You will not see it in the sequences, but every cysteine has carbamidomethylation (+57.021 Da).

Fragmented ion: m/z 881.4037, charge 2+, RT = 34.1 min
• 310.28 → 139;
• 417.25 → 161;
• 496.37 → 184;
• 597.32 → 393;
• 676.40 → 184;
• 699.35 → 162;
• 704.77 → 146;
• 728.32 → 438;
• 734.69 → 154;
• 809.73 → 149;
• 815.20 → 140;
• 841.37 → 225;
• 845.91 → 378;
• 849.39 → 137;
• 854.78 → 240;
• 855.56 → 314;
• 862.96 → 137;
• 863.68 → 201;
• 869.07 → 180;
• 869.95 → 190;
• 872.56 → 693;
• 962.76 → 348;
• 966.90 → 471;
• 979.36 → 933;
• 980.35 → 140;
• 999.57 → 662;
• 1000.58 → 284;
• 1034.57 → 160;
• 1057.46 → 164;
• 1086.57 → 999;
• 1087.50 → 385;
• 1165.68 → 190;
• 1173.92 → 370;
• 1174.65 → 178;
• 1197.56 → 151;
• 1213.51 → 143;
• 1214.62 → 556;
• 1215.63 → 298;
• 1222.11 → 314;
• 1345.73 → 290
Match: LGMDMQSGTIMTWYK, 99%
Elemental formula: C77H120N18O23S3; Monoisotopic mass: 1760.7936 Da; Cleavages seen: 9 of 14
Labelled peaks: [(1086.57, "y9"), (872.56, "precursor-H2O^2"), (999.57, "y8"), (1214.62, "y10"), (728.32, "y5"), (597.32, "y4"), (1087.50, "y9 M+1"), (1215.63, "y10 M+1"), (1345.73, "y11"), (1000.58, "y8 M+1"), (841.37, "y6"), (1165.68, "b11"), (676.40, "b6"), (496.37, "y3"), (417.25, "b4"), (1034.57, "b10"), (1197.56, "y10-NH3"), (310.28, "y2")]

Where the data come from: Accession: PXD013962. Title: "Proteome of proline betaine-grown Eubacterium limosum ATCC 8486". Taxonomy: Eubacterium limosum. Sample details: strain: ATCC 8486; material: cells; medium: defined medium with 50 mM proline betaine; treatment: growth substrate proline betaine. The digest was prepared with trypsin. Note that the instrument was Orbitrap Fusion. Fragment tolerance: 0.5 m/z.